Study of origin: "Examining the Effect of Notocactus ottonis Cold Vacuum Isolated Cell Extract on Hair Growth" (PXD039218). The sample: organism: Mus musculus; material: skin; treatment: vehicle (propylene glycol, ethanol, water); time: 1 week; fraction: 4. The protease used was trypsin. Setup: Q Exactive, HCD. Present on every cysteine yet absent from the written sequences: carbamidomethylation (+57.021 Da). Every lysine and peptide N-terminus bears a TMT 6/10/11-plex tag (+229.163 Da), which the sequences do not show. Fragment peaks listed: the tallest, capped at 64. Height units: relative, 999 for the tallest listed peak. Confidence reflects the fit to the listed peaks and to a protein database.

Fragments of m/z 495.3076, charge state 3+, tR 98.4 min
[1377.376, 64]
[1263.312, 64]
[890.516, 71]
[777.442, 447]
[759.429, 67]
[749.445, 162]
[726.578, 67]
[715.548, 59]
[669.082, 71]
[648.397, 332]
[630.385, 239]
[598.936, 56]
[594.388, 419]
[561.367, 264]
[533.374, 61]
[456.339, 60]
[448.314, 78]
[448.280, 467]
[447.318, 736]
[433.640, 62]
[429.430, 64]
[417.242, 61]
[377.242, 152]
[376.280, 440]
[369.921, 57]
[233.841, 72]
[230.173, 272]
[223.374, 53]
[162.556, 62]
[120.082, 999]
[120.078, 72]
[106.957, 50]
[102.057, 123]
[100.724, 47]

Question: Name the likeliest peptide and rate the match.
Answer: FAISELFAK (0.99)

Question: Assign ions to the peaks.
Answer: E immonium (102.06); F immonium (120.08); intact tag (230.17); y1 (376.28); b1 (377.24); y2 (447.32); b2 (448.28); a3 (533.37); b3 (561.37); y3 (594.39); b4-H2O (630.39); b4 (648.40); a5 (749.45); b5-H2O (759.43); b5 (777.44)

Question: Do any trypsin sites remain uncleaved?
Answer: Count: 0.

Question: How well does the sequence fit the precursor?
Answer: The calculated m/z equals 495.3023; accordingly, the error equals +10.6 ppm.

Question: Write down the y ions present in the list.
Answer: y1, y2 and y3.

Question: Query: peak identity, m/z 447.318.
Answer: Ion: y2. m/z: 447.318. Corresponds to the last 2 residues (AK), charge 1+.